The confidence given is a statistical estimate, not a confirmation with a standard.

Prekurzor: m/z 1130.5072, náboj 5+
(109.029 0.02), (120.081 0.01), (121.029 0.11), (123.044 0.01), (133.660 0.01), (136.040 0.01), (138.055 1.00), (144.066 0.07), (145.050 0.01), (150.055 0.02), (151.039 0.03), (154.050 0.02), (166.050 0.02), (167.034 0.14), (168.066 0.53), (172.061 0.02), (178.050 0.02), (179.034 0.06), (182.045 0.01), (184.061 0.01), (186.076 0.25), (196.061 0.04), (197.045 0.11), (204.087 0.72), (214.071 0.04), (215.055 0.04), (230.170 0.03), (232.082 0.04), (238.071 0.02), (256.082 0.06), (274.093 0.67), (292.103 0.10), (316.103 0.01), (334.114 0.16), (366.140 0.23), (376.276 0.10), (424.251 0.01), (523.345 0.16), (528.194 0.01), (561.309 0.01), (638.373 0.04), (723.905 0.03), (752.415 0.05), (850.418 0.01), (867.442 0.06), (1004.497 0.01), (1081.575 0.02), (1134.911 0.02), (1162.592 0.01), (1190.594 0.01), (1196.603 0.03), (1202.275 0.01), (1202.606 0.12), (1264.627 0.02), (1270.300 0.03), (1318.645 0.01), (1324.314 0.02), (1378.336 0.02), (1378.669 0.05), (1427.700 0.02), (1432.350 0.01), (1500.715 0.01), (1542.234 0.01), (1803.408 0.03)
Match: (tmt)-GHHYLHK(tmt)DEN(HexNAc5Hex4NeuAc2)DTLTSDTIDNDFK(tmt) 0.90
PTMs: a TMT 6/10/11-plex tag on the N-terminus, a TMT 6/10/11-plex tag on K7, an N-glycan of composition HexNAc5Hex4NeuAc2 on N10 and a TMT 6/10/11-plex tag on K23; Formula: C226[13C]12H370N43[15N]3O110; Calculated monoisotopic mass: 5647.5086 Da; Error: -1.6 ppm; Intensity explained: 79%; Backbone bonds with an ion: 10 of 22; Taxon: Oreochromis niloticus; Observed mass: 5647.500 Da
Assigned peaks:
(109.029 0.02) unknown, (120.081 0.01) imm(F), (121.029 0.11) unknown, (123.044 0.01) unknown, (133.660 0.01) unknown, (136.040 0.01) unknown, (138.055 1.00) oxonium HexNAc fragment, (144.066 0.07) oxonium HexNAc fragment, (145.050 0.01) unknown, (150.055 0.02) unknown, (151.039 0.03) unknown, (154.050 0.02) unknown, (166.050 0.02) unknown, (167.034 0.14) unknown, (168.066 0.53) oxonium HexNAc-2H2O, (172.061 0.02) unknown, (178.050 0.02) unknown, (179.034 0.06) unknown, (182.045 0.01) unknown, (184.061 0.01) unknown, (186.076 0.25) oxonium HexNAc-H2O, (196.061 0.04) unknown, (197.045 0.11) unknown, (204.087 0.72) oxonium HexNAc, (214.071 0.04) unknown, (215.055 0.04) unknown, (230.170 0.03) tag ion, (232.082 0.04) unknown, (238.071 0.02) unknown, (256.082 0.06) unknown, (274.093 0.67) oxonium NeuAc-H2O, (292.103 0.10) oxonium NeuAc, (316.103 0.01) unknown, (334.114 0.16) unknown, (366.140 0.23) oxonium HexHexNAc, (376.276 0.10) y1, (424.251 0.01) b2, (523.345 0.16) y2, (528.194 0.01) oxonium Hex2HexNAc, (561.309 0.01) b3, (638.373 0.04) y3, (723.905 0.03) b8 2+, (752.415 0.05) y4, (850.418 0.01) y5-NH3, (867.442 0.06) y5, (1004.497 0.01) unknown, (1081.575 0.02) y7, (1134.911 0.02) Y0 3+, (1162.592 0.01) unknown, (1190.594 0.01) unknown, (1196.603 0.03) y8, (1202.275 0.01) unknown, (1202.606 0.12) Y1 3+, (1264.627 0.02) unknown, (1270.300 0.03) Y2 3+, (1318.645 0.01) unknown, (1324.314 0.02) Y3 3+, (1378.336 0.02) Y4 3+, (1378.669 0.05) Y4 3+ isotope, (1427.700 0.02) unknown, (1432.350 0.01) Y5 3+, (1500.715 0.01) unknown, (1542.234 0.01) unknown, (1803.408 0.03) Y1 2+

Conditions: Origin (species): Oreochromis niloticus niloticus. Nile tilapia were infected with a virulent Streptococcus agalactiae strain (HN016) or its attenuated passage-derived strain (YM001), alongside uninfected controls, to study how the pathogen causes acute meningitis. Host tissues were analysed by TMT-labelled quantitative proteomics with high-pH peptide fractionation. The sample: fraction: 5. The protein sample was treated with trypsin for digestion. Instrument: Q Exactive, HCD.